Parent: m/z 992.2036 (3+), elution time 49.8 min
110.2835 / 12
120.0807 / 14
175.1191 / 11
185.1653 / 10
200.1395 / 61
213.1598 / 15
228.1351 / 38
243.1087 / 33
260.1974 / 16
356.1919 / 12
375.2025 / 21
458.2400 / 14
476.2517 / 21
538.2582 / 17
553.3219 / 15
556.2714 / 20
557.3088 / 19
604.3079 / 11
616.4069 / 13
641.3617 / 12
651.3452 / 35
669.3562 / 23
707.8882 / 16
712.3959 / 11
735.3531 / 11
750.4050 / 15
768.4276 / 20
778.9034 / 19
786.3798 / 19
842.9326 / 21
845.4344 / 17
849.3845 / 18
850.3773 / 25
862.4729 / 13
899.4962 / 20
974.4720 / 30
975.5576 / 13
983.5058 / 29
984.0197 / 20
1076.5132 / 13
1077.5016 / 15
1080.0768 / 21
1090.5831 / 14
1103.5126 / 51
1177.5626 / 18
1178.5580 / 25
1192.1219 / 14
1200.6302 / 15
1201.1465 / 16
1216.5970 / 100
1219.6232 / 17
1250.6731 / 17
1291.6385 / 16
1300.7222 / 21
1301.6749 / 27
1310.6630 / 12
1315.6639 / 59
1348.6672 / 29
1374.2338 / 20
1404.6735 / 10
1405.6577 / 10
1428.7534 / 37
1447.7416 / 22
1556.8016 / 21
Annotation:
mz,ion
120.08,F immonium
200.14,a2
228.14,b2
260.20,y2
375.20,b3
458.24,b4-H2O
476.25,b4
557.31,b5-H2O
616.41,y5
651.35,b12++
707.89,b13++
845.43,y7-NH3
862.47,y7
975.56,y8
1080.08,y19++
1090.58,y9
1192.12,y21-NH3++
1200.63,y21++
1219.62,y10
1301.67,b12
1348.67,y11
1374.23,y24++
1447.74,y12
Match: NIFTVQIGKDGQLLVEEDLMDLKDLK [confident, 99%]
Mods: none
Elemental formula: C132H220N32O43S
Bonds covered: 15 of 25
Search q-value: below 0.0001
Protein match: Biopolymer transport protein ExbD/TolR (Celly_1828, F0RC17)
Position in protein: 59-84
Neutral mass: 2973.589 Da
Order not shown by the fragments: N1-I2, Q6-I7, G8-Q12, M20-D21, L22-D24, L25-K26

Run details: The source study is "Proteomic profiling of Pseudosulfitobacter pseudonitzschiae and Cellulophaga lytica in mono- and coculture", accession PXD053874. The study covers Cellulophaga lytica and Pseudosulfitobacter pseudonitzschiae. Conditions of this sample: material: cells from agar colonies; medium: RMAR agar (1.2% agar). The proteins were cleaved with trypsin. Instrument: Orbitrap Exploris 480, HCD.